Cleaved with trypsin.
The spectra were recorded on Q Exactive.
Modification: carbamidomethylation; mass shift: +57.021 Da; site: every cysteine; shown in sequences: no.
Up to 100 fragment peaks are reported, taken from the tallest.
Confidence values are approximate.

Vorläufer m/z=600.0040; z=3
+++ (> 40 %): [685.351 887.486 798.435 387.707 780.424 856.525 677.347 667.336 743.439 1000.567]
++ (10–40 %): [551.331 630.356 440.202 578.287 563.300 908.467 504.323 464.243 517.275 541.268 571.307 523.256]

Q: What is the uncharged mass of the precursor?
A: The value is 1796.990 Da, the product of (m/z − 1.00728) and 3.

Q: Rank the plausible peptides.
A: LTVEQNIIIPNVETSK
Match probability: 0.99

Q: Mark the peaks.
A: 685.351 (b6) | 887.486 (y8) | 798.435 (b7) | 387.707 (y7^2) | 780.424 (b7-H2O) | 677.347 (y6) | 667.336 (b6-H2O) | 1000.567 (y9) | 563.300 (y5) | 464.243 (y4) | 571.307 (b5)